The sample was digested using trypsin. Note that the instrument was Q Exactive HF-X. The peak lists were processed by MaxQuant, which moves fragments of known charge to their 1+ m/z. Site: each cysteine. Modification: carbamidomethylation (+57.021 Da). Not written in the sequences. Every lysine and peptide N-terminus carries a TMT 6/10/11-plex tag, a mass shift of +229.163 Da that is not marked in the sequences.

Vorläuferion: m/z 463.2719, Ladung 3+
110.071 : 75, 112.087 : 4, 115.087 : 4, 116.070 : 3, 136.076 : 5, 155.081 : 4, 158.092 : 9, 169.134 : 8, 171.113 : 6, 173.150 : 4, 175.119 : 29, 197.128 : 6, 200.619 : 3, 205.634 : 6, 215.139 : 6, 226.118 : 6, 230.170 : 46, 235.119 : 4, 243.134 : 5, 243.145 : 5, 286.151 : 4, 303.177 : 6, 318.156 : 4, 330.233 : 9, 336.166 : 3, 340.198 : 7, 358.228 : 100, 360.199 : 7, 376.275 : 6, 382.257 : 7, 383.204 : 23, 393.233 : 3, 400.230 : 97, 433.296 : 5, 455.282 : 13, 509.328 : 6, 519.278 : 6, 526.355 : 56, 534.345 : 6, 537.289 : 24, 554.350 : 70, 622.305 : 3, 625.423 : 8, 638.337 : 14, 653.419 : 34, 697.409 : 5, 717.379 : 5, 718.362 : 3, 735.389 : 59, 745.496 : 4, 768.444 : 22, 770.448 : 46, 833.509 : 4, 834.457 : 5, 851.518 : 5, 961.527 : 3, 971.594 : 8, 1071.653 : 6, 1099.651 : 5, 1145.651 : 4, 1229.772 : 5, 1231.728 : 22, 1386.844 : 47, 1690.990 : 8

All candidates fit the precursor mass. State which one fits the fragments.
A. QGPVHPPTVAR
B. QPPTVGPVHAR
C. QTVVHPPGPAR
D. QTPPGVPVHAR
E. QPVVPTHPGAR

Answer: E
Match counts for b and y ions: 2 for A, 3 for B, 4 for C, 2 for D and 13 for E.

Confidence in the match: 99%
Annotated peaks:
  175.12 y1
  303.18 y3
  400.23 y4
  200.62 y4^2+
  537.29 y5
  638.34 y6
  735.39 y7
  834.46 y8
  358.23 b1
  455.28 b2
  554.35 b3
  653.42 b4
  851.52 b6
  158.09 y1-NH3
  286.15 y3-NH3
  383.20 y4-NH3
  717.38 y7-H2O
  718.36 y7-NH3
  833.51 b6-H2O
  330.23 a1
  526.36 a3
  625.42 a4
  155.08 internal-PG
  169.13 internal-PV-CO
  197.13 internal-PV
  226.12 internal-PGA
  235.12 internal-HP
  318.16 internal-PTH-H2O
  336.17 internal-PTH
  110.07 imm H
  112.09 imm R-NH3
  230.17 cleaved tag